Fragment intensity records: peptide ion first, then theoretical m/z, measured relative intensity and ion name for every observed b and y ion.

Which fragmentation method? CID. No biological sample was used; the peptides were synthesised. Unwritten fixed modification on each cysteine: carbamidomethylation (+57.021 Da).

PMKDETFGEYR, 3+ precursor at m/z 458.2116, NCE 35
175.119 (2) y(1)
179.101 (1) b(3) 2+
229.101 (4) b(2)
234.116 (1) y(3) 2+
236.615 (2) b(4) 2+
262.627 (2) y(4) 2+
301.136 (2) b(5) 2+
336.161 (21) y(5) 2+
338.182 (42) y(2)
351.660 (12) b(6) 2+
357.195 (3) b(3)
386.685 (3) y(6) 2+
425.194 (24) b(7) 2+
453.705 (1) b(8) 2+
467.225 (10) y(3)
472.222 (4) b(4)
518.226 (15) b(9) 2+
524.246 (100) y(4)
572.767 (24) y(9) 2+
599.758 (1) b(10) 2+
601.265 (8) b(5)
638.287 (33) y(10) 2+
671.315 (30) y(5)
702.313 (9) b(6)
772.362 (4) y(6)
849.381 (2) b(7)
901.405 (1) y(7)
906.403 (1) b(8)
1016.432 (2) y(8)
1035.445 (1) b(9)
1144.527 (1) y(9)

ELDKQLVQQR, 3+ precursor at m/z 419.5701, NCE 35
152.092 (1) y(2) 2+
175.119 (1) y(1)
216.122 (4) y(3) 2+
243.134 (1) b(2)
265.656 (6) y(4) 2+
303.178 (5) y(2)
307.661 (1) b(5) 2+
358.161 (1) b(3)
364.203 (1) b(6) 2+
386.227 (1) y(6) 2+
413.737 (100) b(7) 2+
431.236 (60) y(3)
450.275 (2) y(7) 2+
477.766 (1) b(8) 2+
486.256 (1) b(4)
507.788 (5) y(8) 2+
530.305 (12) y(4)
564.330 (1) y(9) 2+
614.314 (1) b(5)
643.389 (1) y(5)
727.398 (1) b(6)
771.447 (1) y(6)
826.467 (1) b(7)
1014.569 (1) y(8)

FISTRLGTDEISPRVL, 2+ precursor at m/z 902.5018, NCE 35
261.160 (1) b(2)
348.192 (1) b(3)
387.271 (1) y(3)
449.239 (1) b(4)
484.324 (9) y(4)
496.264 (1) b(9) 2+
515.282 (1) y(9) 2+
571.356 (11) y(5)
600.335 (1) y(11) 2+
605.341 (9) b(5)
617.327 (1) b(11) 2+
678.386 (2) y(12) 2+
684.440 (30) y(6)
709.370 (1) b(13) 2+
718.425 (2) b(6)
728.910 (3) y(13) 2+
772.426 (24) y(14) 2+
775.446 (3) b(7)
787.420 (40) b(14) 2+
813.483 (89) y(7)
836.954 (13) b(15) 2+
876.494 (3) b(8)
928.510 (4) y(8)
991.521 (100) b(9)
1029.557 (3) y(9)
1086.579 (14) y(10)
1120.563 (25) b(10)
1199.663 (16) y(11)
1233.647 (9) b(11)
1320.679 (12) b(12)
1355.764 (1) y(12)
1417.732 (1) b(13)
1456.812 (1) y(13)
1543.844 (1) y(14)